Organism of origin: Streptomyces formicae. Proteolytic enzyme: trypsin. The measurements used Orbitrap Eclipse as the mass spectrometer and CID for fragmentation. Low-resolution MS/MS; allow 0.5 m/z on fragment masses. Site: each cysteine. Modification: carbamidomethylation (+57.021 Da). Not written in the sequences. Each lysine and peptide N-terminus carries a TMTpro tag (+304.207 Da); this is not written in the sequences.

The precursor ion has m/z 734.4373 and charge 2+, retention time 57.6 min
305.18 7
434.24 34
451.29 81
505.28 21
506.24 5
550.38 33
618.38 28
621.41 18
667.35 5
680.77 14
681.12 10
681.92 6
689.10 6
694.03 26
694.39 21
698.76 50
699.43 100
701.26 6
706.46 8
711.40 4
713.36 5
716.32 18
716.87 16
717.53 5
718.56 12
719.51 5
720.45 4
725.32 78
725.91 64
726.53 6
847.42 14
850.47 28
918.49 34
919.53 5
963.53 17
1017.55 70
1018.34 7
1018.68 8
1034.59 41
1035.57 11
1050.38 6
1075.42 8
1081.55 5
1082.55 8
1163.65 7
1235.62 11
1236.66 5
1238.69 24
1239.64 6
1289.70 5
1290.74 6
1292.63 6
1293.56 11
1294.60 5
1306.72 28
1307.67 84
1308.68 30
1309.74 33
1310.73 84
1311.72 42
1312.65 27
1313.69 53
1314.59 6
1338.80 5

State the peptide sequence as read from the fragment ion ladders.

The neutral mass is 1466.860 Da for the 2+ precursor at m/z 734.4373.

Series: y; read from: C-terminus; start: water plus a proton (19.018):
y1 451.29: +432.27 = K(+304.21)
y2 550.38: +99.09 = V
y3 621.41: +71.03 = A
y5 850.47: +229.06 = a gap consistent with D + N, or Q + T
y6 963.53: +113.06 = L/I
y7 1034.59: +71.06 = A
From the last y ion to the intact peptide (MH+): 433.28 = E with the terminal +304.21

b ions: N-terminus first, starting mass one proton (1.007):
b1 434.24: +433.23 = E with the terminal +304.21
b2 505.28: +71.04 = A
b3 618.38: +113.10 = L/I
b5 847.42: +229.04 = a gap consistent with D + N, or Q + T
b6 918.49: +71.07 = A
b7 1017.55: +99.06 = V
Subtract the last b ion from the whole peptide (MH+, less water): 432.31 = K(+304.21)

Together the steps give EAL{229.04}AVK, with each open stretch written as its mass. Mass does not tell L from I, so L stands for either.

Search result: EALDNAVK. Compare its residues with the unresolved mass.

229.04 = DN (calculated 229.070)
Total: 1466.859 Da calculated, 1466.860 Da from the precursor.

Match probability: 99%
Fragment annotation:
b1 434.24
y1 451.29
b2 505.28
b2 isotope 506.24
y2 550.38
b3 618.38
y3 621.41
prec-H2O++ 725.32
b5 847.42
y5 850.47
b6 918.49
b6 isotope 919.53
y6 963.53
b7 1017.55
y7 1034.59
y7 isotope 1035.57